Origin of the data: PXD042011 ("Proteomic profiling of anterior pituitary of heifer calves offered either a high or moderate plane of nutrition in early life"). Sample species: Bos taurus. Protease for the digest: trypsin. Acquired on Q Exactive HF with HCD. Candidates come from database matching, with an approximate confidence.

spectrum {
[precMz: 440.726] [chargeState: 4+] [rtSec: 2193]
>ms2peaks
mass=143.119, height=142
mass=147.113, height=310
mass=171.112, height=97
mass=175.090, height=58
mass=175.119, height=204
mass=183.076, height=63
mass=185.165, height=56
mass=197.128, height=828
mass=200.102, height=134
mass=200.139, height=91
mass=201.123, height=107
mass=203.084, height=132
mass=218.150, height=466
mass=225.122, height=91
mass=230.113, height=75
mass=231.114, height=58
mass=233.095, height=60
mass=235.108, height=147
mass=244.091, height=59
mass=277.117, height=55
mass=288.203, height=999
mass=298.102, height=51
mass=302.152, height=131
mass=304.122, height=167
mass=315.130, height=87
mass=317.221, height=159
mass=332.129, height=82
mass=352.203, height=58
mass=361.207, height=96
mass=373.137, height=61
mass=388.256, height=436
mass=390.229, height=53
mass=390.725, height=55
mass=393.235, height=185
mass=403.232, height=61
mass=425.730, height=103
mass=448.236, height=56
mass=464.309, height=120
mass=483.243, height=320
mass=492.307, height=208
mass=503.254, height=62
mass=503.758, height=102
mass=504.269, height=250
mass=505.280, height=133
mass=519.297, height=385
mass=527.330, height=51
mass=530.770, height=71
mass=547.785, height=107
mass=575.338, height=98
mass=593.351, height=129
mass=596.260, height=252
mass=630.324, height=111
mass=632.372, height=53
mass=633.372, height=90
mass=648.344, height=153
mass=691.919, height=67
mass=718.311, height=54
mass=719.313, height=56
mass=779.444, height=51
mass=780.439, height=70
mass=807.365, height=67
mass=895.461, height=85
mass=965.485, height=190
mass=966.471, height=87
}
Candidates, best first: {"RVHVTQEDFEMAVAK": "99%"}
Cleavages seen: 12 of 14
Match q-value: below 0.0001
Source protein: 26S proteasome regulatory subunit 8 (PSMC5, P62194)
Measured neutral mass: 1758.875 Da
Ions assigned:
m/z 147.113: y1
m/z 200.139: y2-H2O
m/z 201.123: y2-NH3
m/z 218.150: y2
m/z 302.152: int MAV
m/z 317.221: y3
m/z 332.129: int EMA
m/z 352.203: b6-H2O²⁺
m/z 361.207: b6²⁺
m/z 373.137: int QED
m/z 388.256: y4
m/z 393.235: b3
m/z 425.730: b7²⁺
m/z 464.309: a4
m/z 483.243: b8²⁺
m/z 492.307: b4
m/z 519.297: y5
m/z 575.338: b5-H2O
m/z 593.351: b5
m/z 630.324: y6-H2O
m/z 648.344: y6
m/z 965.485: b8